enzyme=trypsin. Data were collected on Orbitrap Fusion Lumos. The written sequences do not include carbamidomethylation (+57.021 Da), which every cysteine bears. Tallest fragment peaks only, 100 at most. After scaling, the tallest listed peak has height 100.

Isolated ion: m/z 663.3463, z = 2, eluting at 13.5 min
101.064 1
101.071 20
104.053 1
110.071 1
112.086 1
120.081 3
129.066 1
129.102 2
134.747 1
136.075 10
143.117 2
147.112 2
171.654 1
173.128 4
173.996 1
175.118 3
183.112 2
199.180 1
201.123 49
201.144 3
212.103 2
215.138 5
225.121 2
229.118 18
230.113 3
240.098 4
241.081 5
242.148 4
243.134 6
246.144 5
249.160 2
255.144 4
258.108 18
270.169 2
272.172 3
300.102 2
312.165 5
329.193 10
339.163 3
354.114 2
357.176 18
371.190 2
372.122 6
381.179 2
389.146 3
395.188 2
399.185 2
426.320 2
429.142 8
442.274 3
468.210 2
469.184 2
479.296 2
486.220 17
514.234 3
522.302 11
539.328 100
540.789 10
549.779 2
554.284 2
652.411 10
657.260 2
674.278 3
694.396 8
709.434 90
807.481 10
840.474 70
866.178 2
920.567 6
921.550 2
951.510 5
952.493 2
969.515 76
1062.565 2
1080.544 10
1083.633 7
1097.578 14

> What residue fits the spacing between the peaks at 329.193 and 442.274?
The match is leucine or isoleucine (L/I): gap 113.081, residue mass 113.084.

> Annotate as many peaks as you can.
175.118 (y1 +R) | 272.172 (y2 +P) | 329.193 (y3 +G) | 442.274 (y4 +L) | 539.328 (y5 +P) | 652.411 (y6 +I) | 709.434 (y7 +G) | 840.474 (y8 +M) | 969.515 (y9 +E) | 1097.578 (y10 +Q) | 229.118 (b2 +DL) | 357.176 (b3 +Q) | 486.220 (b4 +E) | 674.278 (b6 +MG) | 255.144 (y2-NH3) | 312.165 (y3-NH3) | 522.302 (y5-NH3) | 951.510 (y9-H2O) | 952.493 (y9-NH3) | 1080.544 (y10-NH3) | 339.163 (b3-H2O) | 468.210 (b4-H2O) | 657.260 (b6-NH3) | 201.123 (a2) | 230.113 (QE-CO internal) | 240.098 (QE-H2O internal) | 242.148 (LQ internal) | 258.108 (QE internal) | 371.190 (LQE internal) | 389.146 (QEM internal) | 101.071 (immonium Q) | 104.053 (immonium M) | 112.086 (immonium R-NH3)

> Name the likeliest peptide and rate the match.
1. DLQEMGIPLGPR: 0.99

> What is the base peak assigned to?
m/z 539.328 represents y5, namely the last 5 residues (PLGPR), charge 1+.

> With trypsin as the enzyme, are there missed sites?
None present.

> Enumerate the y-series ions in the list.
y1, y2, y3, y4, y5, y6, y7, y8, y9 and y10.